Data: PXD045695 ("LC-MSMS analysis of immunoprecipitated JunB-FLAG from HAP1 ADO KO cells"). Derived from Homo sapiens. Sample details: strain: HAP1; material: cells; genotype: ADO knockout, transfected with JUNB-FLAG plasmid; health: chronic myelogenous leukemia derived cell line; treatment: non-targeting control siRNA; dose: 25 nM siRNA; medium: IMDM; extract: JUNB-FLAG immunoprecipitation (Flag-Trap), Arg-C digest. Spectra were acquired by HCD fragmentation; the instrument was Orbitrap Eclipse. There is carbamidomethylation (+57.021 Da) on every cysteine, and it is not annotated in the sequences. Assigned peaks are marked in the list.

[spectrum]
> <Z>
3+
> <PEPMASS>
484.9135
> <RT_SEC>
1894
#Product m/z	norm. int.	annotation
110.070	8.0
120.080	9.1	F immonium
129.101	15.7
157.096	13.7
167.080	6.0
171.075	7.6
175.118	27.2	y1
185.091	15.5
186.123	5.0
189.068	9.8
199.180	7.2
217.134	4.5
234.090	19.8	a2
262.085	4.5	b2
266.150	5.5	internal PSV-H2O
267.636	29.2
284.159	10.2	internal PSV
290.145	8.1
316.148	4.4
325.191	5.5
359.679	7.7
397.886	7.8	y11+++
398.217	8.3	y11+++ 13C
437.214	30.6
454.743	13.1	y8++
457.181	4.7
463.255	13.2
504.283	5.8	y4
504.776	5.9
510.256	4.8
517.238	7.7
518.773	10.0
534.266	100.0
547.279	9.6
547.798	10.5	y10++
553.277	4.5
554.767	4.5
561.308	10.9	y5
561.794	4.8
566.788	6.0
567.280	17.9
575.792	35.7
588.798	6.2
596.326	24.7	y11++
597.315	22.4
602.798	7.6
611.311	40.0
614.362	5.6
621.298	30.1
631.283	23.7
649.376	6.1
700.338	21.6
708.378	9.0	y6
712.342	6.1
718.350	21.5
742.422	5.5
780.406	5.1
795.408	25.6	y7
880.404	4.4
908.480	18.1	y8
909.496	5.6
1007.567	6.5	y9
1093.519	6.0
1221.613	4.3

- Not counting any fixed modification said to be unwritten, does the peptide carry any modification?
  None to report.

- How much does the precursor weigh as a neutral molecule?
  Applying (m/z − 1.00728) × 3 yields 1451.719 Da.

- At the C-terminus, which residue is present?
  Residue: arginine (R).

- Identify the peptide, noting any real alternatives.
  CTPSVISFGSKNR (prob. 0.99)